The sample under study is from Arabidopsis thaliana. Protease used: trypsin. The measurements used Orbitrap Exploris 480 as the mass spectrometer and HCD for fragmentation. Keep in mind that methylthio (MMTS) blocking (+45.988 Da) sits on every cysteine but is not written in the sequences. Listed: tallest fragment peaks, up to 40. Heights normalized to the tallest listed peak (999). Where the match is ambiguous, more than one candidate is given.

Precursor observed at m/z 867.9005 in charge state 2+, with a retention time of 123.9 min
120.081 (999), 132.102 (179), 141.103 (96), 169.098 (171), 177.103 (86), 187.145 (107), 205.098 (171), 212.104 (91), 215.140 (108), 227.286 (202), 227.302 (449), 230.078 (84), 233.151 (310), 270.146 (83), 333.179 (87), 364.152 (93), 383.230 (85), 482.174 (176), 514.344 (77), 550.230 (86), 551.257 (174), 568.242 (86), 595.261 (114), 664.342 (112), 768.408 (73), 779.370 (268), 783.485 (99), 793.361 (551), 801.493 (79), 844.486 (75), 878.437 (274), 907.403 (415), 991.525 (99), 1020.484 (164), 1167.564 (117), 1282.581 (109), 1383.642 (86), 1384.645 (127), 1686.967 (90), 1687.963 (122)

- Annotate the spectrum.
  imm F	120.08
y7	793.36
y8	907.40
y4	482.17
b2	205.10
y9	1020.48
y12 iso1	1384.65
y10	1167.56
y5	595.26
y11	1282.58
TL internal	215.14
TL-CO internal	187.15
FTD internal	364.15
NP internal	212.10
y3	333.18
b5	568.24
b5-H2O	550.23
y12	1383.64
a2	177.10

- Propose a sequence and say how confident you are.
  - FGFTDFINPTLCGEK [0.99]

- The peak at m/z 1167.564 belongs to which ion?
  The m/z 1167.564 peak is y10, meaning the last 10 residues (FINPTLCGEK), charge 1+.